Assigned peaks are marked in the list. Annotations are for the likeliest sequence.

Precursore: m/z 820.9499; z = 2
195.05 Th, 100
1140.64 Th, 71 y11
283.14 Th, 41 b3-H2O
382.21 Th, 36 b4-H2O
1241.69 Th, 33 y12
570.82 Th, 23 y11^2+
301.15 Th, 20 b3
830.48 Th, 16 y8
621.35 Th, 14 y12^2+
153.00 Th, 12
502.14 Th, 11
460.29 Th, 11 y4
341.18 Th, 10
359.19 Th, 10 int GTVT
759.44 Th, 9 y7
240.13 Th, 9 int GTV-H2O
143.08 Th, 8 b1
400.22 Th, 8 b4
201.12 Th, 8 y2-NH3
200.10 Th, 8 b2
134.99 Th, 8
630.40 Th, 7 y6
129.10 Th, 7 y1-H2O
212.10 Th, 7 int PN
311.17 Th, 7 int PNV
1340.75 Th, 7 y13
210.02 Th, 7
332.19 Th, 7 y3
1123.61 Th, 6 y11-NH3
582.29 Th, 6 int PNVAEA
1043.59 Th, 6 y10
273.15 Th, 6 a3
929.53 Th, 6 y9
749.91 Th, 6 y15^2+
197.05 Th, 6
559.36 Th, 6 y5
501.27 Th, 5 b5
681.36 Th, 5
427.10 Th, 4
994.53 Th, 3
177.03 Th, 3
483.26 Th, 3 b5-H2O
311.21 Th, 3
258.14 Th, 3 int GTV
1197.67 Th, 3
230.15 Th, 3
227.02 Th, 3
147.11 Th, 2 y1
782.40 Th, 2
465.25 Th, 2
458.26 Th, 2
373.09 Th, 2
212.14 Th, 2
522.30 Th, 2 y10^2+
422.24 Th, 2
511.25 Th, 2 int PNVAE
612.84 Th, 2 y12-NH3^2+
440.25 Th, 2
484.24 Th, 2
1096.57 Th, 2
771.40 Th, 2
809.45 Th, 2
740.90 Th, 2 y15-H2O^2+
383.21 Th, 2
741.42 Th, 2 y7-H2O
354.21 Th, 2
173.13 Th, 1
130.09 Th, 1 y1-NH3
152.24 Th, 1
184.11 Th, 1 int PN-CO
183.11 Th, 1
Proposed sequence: [+43.0058]-VGTVTPNVAEAVKNAK
Certainty: probable, 85%
Other possibilities: none in contention
Elemental formula: C70H121N21O24
Calculated monoisotopic mass: 1639.8893 Da
Matched intensity: 68%
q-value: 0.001
Precursor neutral mass: 1639.885 Da

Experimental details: The sample was digested using trypsin. What were the spectra measured on? Q Exactive Plus.